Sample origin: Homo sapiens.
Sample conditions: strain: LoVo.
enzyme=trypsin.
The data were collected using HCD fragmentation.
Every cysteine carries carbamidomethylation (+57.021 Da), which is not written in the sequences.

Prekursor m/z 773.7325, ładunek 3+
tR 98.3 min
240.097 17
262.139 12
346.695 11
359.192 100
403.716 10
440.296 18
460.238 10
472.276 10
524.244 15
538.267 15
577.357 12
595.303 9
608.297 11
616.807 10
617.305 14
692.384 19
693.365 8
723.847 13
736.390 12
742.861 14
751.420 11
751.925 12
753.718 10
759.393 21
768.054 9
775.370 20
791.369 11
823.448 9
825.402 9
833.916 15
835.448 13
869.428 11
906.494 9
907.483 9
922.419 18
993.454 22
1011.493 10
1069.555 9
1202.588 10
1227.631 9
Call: RAIVHDNK(carb)DGTYAVTYIPDK
Posterior probability: 85%
Also possible: (carb)-RAIVHDNKDGTYAVTYIPDK 10%
Precursor error: +4.4 ppm; Matched intensity: 55%; Source protein: Filamin-B (FLNB, O75369); Position in protein: 1565-1584; Taxon: Homo sapiens; Neutral mass: 2318.176 Da; Order taken from the database: R1-V4, K8-D9, G10-T11, T15-Y16, D19-K20
Annotation (first sequence):
262.139,y2+
346.695,b6++
359.192,y3+
403.716,b7++
440.296,b4+
472.276,y4+
538.267,b9-NH3++
577.357,b5+
616.807,b11-H2O++
617.305,b11-NH3++
692.384,b6+
736.390,y6+
742.861,b13++
768.054,prec-NH3+++
833.916,b15-H2O++
835.448,y7+
906.494,y8+
1069.555,y9+
1227.631,y11+